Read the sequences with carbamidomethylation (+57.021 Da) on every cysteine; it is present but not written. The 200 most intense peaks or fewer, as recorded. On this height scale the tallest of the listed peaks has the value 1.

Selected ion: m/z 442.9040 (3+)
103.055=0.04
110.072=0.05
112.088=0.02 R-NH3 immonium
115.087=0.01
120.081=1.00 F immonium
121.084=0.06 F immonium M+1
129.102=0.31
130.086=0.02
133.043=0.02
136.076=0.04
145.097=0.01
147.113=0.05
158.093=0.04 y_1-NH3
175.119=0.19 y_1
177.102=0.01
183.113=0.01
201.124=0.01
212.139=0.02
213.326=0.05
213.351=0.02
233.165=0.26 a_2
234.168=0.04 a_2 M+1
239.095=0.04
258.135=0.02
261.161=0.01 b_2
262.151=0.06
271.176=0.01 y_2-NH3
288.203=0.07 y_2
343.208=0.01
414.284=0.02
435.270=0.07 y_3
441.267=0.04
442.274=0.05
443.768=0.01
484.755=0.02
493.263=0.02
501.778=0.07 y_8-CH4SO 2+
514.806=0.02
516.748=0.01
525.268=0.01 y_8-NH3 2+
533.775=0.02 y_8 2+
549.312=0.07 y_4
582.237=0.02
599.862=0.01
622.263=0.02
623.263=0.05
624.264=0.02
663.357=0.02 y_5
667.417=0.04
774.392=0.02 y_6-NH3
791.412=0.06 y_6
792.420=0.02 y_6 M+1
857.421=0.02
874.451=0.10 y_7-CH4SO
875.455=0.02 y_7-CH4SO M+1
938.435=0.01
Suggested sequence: FIKM[+15.9949]QNNFLR (very strong)
Modified residues: oxidation on M4
Chemical formula: C60H95N17O15S
Bond coverage: 7 of 9
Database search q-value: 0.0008
Source protein: Uncharacterized protein (DPMN_121837, A0A9D4GQT9)
Position in protein: 1033-1042

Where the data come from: The sample comes from Dreissena polymorpha. Proteolysis: trypsin. What were the spectra measured on? Q Exactive HF.